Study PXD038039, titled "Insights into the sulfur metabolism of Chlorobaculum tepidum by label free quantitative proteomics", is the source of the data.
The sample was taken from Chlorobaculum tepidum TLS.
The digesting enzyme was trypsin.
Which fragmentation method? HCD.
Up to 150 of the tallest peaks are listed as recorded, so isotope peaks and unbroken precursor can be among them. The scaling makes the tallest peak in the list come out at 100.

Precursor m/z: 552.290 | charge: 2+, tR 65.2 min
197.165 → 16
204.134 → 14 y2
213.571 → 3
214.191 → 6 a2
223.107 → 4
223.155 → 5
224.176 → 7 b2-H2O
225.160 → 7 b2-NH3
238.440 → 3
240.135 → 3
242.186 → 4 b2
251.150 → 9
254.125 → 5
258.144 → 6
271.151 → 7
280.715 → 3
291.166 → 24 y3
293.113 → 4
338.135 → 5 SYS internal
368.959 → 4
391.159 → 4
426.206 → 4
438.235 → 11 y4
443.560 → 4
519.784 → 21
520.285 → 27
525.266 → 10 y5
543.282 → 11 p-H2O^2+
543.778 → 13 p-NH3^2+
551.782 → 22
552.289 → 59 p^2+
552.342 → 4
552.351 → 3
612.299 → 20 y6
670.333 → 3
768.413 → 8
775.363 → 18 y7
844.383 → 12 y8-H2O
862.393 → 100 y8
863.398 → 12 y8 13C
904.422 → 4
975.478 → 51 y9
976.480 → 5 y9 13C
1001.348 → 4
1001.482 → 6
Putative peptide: KLSYSSFSGK (confident, 99%)
Formula: C50H78N12O16
Theoretical neutral mass: 1102.5659 Da
Matched intensity: 68%
Stretches of unproven order: G9-K10